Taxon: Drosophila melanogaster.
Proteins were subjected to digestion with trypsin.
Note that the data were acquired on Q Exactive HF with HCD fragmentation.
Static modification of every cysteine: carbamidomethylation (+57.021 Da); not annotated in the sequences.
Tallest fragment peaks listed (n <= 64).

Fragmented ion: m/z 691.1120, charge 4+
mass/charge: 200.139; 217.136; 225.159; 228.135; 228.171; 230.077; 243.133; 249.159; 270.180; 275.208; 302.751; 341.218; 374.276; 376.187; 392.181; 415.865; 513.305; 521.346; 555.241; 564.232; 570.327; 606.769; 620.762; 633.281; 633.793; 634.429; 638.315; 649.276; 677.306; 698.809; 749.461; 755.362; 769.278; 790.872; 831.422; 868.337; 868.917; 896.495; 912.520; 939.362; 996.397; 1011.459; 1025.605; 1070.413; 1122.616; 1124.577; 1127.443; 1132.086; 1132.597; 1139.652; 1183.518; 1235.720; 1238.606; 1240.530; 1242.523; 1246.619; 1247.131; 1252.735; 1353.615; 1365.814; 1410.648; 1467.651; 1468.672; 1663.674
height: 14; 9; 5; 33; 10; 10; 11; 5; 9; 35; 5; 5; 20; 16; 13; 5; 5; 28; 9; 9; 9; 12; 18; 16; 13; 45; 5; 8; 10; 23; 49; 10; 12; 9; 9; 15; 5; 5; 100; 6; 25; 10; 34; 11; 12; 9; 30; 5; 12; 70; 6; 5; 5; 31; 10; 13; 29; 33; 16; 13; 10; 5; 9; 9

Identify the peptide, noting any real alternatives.
VGLGGDGEDTHVQMLLNLYDLFVKK
Confidence in the match: almost certain
Competing matches: none close

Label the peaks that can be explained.
ion	m/z
internal VQ-CO	200.139
internal VQ	228.135
internal VK	228.171
internal GGD	230.077
b3	270.180
y2	275.208
internal LLN	341.218
y3	374.276
internal DLF	376.187
internal LYD	392.181
y8²⁺	513.305
y4	521.346
y9²⁺	570.327
y5	634.429
b14²⁺	698.809
y6	749.461
b15²⁺	755.362
y22³⁺	831.422
b17²⁺	868.917
y7	912.520
y8	1025.605
y9-NH3	1122.616
y19²⁺	1132.086
y19²⁺ 13C	1132.597
y9	1139.652
y22²⁺	1246.619
y22²⁺ 13C	1247.131
y10	1252.735
y11	1365.814

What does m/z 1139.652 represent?
m/z 1139.652 corresponds to y9, i.e. the last 9 residues (NLYDLFVKK), charge 1+.